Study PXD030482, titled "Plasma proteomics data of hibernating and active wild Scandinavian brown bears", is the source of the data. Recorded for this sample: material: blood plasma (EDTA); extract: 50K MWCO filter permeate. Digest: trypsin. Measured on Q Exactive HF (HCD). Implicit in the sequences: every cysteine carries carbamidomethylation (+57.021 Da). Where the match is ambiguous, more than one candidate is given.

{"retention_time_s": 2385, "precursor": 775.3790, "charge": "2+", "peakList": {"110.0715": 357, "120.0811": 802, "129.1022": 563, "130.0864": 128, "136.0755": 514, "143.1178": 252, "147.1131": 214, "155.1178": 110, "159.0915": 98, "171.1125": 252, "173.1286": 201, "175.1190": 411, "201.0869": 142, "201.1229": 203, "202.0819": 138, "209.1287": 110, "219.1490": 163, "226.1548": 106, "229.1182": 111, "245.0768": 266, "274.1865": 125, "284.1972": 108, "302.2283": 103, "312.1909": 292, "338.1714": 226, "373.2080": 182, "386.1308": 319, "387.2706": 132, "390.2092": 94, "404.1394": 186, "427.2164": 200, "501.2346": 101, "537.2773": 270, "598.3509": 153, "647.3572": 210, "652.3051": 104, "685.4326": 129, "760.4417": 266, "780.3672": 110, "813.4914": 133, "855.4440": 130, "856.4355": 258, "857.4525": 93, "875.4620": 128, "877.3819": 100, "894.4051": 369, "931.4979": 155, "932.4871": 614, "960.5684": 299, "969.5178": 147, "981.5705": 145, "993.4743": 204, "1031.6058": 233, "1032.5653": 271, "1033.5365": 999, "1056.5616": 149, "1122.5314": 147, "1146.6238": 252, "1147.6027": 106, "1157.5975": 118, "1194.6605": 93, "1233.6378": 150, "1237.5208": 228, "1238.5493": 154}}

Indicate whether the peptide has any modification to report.
Yes, the following: deamidation on N8.

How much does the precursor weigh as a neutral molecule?
That works out to 1548.743 Da: (m/z − 1.00728) × 2.

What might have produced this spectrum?
DSNSLTGN[Deamidated]IMEIVR
Conf.: 98%
Other candidates: none found

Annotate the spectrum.
| m/z | ion |
|---|---|
| 175.1190 | y1+ |
| 274.1865 | y2+ |
| 386.1308 | b4-H2O+ |
| 387.2706 | y3+ |
| 404.1394 | b4+ |
| 647.3572 | y5+ |
| 760.4417 | y6+ |
| 857.4525 | y7-H2O+ |
| 875.4620 | y7+ |
| 932.4871 | y8+ |
| 1033.5365 | y9+ |
| 1146.6238 | y10+ |
| 1233.6378 | y11+ |

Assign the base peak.
m/z 1033.5365 is labelled y9+, which refers to the last 9 residues (TGNIMEIVR), charge 1+.

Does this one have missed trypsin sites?
It has none.